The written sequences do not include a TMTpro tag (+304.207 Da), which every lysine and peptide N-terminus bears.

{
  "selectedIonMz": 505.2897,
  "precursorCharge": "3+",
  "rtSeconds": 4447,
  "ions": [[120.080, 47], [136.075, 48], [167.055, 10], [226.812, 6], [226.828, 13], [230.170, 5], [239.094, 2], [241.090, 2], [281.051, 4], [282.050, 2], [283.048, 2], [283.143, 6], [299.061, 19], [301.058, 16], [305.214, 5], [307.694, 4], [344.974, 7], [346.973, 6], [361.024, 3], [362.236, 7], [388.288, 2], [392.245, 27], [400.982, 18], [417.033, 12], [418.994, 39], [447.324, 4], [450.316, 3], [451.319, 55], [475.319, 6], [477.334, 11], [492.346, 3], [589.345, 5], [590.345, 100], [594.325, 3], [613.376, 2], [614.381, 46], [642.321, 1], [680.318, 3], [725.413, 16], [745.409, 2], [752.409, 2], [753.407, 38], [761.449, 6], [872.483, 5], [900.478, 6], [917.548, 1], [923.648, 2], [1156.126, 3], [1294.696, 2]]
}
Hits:
1. GLDYFYK (99%)
Mods: only the fixed ones
Calculated monoisotopic mass: 1512.8474 Da
Mass error: -0.1 ppm
Matched intensity: 62%
Backbone bonds with an ion: 6 of 6
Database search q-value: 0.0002
Observed mass: 1512.847 Da
What each peak is:
b3: 590.35
y1: 451.32
imm(Y): 136.08
imm(F): 120.08
y2: 614.38
b4: 753.41
a4: 725.41
b1: 362.24
b2: 475.32
b5: 900.48
y3: 761.45
whole tag: 305.21
a5: 872.48
y2++: 307.69
a2: 447.32

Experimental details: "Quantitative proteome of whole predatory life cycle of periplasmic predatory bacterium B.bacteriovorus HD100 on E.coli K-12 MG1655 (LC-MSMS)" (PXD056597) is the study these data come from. Sample species: Bdellovibrio bacteriovorus HD100. Sample details: strain: HD100 and K-12 MG1655; material: cell pellet; genotype: wild type; medium: Ca/HEPES buffer. The enzyme used for digestion was trypsin. Data acquired on Orbitrap Fusion Lumos.